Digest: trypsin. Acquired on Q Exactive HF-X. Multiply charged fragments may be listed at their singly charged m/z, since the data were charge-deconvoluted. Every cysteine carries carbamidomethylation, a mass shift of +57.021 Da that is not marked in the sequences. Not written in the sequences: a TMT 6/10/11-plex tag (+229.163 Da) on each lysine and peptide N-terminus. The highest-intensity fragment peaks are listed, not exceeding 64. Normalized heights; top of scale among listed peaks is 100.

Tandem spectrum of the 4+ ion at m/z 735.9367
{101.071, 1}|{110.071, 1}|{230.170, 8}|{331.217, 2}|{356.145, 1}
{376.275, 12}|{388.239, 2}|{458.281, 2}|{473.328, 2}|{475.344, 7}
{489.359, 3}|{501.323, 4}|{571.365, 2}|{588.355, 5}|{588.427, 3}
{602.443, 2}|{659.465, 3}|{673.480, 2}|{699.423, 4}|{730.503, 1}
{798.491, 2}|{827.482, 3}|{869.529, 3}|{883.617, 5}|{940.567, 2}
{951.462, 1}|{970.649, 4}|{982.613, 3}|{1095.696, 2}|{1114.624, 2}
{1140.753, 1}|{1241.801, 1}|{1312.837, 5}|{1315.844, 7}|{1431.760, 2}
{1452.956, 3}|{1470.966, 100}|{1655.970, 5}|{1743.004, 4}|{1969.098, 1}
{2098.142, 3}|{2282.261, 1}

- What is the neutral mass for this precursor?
  In daltons, 2939.718, from (m/z − 1.00728) × 4.

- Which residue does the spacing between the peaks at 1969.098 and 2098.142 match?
  Observed 129.044, residue mass 129.043, matched to glutamate (E).

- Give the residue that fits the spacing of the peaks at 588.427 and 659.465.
  The difference is 71.038, which corresponds to alanine (A), residue mass 71.037.

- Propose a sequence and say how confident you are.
  EVLQQLETQKSPEELAALVK (0.99)

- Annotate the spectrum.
  376.275 is y1+, 230.170 is intact tag, 475.344 is y2+, 1655.970 is b10+, 699.423 is b4+, 1743.004 is b11+, 827.482 is b5+, 588.427 is y3+, 2098.142 is b14+, 659.465 is y4+, 571.365 is b3+, 331.217 is a1+, 458.281 is b2+, 940.567 is b6+, 730.503 is y5+, 101.071 is immonium Q, 2282.261 is b16+, 1969.098 is b13+, 356.145 is int(PEE)

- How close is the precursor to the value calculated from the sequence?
  theoretical_mz=735.9361; error=+0.9 ppm.

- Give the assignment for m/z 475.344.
  Ion y2+ is the peak at m/z 475.344: the last 2 residues (VK), charge 1+.

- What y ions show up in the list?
  y1, y2, y3, y4 and y5.

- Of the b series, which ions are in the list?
  b2, b3, b4, b5, b6, b10, b11, b13, b14 and b16.